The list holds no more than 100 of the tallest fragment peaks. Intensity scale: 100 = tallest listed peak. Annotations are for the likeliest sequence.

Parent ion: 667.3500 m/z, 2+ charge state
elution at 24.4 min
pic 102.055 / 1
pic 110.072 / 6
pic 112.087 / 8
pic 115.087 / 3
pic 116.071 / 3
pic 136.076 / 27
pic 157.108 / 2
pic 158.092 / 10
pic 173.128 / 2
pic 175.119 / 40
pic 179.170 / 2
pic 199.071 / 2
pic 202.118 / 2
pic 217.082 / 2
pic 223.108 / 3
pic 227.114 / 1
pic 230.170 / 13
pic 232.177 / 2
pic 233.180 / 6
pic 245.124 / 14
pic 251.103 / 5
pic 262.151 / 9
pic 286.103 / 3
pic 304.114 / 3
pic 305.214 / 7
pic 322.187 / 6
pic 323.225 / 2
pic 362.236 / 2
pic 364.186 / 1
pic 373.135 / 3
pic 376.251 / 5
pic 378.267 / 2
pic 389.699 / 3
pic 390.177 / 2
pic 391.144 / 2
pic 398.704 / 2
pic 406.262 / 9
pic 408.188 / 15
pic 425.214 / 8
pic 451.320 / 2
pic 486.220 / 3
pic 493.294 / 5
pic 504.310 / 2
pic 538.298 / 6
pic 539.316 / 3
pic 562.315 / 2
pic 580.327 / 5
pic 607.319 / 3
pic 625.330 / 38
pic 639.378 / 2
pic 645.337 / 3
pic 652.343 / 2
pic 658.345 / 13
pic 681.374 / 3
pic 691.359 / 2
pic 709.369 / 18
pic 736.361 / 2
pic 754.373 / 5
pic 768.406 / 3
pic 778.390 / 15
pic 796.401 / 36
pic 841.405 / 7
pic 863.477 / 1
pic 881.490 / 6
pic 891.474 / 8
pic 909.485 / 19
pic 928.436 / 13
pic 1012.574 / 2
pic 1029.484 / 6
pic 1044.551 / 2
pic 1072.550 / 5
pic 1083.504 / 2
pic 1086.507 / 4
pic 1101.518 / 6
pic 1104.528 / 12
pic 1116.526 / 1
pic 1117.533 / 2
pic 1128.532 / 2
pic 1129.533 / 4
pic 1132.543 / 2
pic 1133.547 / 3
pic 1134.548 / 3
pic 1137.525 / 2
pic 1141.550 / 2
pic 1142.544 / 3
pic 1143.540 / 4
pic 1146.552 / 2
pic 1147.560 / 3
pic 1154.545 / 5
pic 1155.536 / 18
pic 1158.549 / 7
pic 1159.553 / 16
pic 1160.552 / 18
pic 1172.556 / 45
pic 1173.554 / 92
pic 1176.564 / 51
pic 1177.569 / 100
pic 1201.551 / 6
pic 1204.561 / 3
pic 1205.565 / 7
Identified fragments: 175.12 = y1 +R, 262.15 = y2 +S, 425.21 = y3 +Y, 538.30 = y4 +I, 625.33 = y5 +S, 754.37 = y6 +E, 841.41 = y7 +S, 928.44 = y8 +S, 406.26 = b1 +[TMTpro]-T, 493.29 = b2 +S, 580.33 = b3 +S, 709.37 = b4 +E, 796.40 = b5 +S, 909.49 = b6 +I, 1072.55 = b7 +Y, 157.11 = y1-18, 158.09 = y1-17, 245.12 = y2-17, 408.19 = y3-17, 607.32 = y5-18, 736.36 = y6-18, 562.32 = b3-18, 691.36 = b4-18, 778.39 = b5-18, 891.47 = b6-18, 378.27 = a1, 681.37 = a4, 768.41 = a5, 881.49 = a6, 1044.55 = a7, 658.35 = precursor-18^2, 286.10 = internal-SSE-18, 304.11 = internal-SSE, 364.19 = internal-SIY, 391.14 = internal-SSES, 102.06 = immonium E, 112.09 = immonium R-17, 136.08 = immonium Y, 305.21 = tag ion
Peptide: [TMTpro]-TSSESIYSR
Confidence: 99%
PTMs: a TMTpro tag on the N-terminus
Formula: C50[13C]7H93N13[15N]2O21
Calculated mass: 1332.6846 Da
Intensity explained: 42%
Bond coverage: 8 of 8
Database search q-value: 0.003
Measured neutral mass: 1332.685 Da
Residues whose order the peaks leave open: none

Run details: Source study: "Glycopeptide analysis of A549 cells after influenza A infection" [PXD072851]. Experimental condition: organism: Homo sapiens; influenza A virus; strain: A549; material: cells; fraction: F14. Cleaved with trypsin. The peptide ions were fragmented by HCD.